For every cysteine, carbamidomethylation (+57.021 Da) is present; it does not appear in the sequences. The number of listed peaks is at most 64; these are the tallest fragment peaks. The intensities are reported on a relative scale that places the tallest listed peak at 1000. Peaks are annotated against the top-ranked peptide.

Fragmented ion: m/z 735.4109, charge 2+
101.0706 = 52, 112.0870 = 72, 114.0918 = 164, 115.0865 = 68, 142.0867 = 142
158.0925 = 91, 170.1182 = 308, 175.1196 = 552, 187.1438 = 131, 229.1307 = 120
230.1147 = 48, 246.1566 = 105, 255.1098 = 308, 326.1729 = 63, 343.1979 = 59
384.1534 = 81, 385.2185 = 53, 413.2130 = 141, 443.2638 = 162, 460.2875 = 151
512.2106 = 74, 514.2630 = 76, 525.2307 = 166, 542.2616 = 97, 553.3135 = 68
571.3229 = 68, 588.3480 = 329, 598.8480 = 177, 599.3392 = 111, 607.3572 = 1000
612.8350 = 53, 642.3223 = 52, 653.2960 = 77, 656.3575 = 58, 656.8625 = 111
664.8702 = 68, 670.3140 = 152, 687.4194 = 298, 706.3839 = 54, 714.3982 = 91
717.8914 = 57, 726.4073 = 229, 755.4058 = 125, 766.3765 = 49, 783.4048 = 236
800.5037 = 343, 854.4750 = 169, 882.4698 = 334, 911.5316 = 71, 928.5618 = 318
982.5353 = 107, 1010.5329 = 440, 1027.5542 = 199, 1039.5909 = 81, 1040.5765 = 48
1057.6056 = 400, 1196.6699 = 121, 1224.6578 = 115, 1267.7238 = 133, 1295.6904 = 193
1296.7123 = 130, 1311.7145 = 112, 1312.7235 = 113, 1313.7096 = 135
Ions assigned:
| m/z | ion |
|---|---|
| 175.1196 | y1 +R |
| 460.2875 | y3 +AK[hydroxyisobutyryl] |
| 588.3480 | y4 +Q |
| 687.4194 | y5 +V |
| 1057.6056 | y8 +LQE |
| 607.3572 | y9²⁺ +R |
| 783.4048 | b6 |
| 882.4698 | b7 +V |
| 1010.5329 | b8 +Q |
| 1295.6904 | b10 +AK[hydroxyisobutyryl] |
| 158.0925 | y1-NH3 |
| 443.2638 | y3-NH3 |
| 571.3229 | y4-NH3 |
| 1039.5909 | y8-H2O |
| 1040.5765 | y8-NH3 |
| 1196.6699 | y9-NH3 |
| 598.8480 | y9-NH3²⁺ |
| 766.3765 | b6-NH3 |
| 101.0706 | a1 |
| 229.1307 | a2 |
| 726.4073 | precursor-H2O²⁺ |
| 112.0870 | Imm-R-NH3 |
Peptide matches: {"QQRLQEVQAK[hydroxyisobutyryl]R": "75%", "QQRLQEVQK[hydroxyisobutyryl]AR": "10%"}
The peaks leave doubt about the order of one residue pair.

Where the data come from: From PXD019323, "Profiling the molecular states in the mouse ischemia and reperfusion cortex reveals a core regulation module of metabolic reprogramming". The sample analysed here came from Mus musculus. Protein digestion was performed with trypsin. Recorded with HCD fragmentation (instrument: Q Exactive Plus).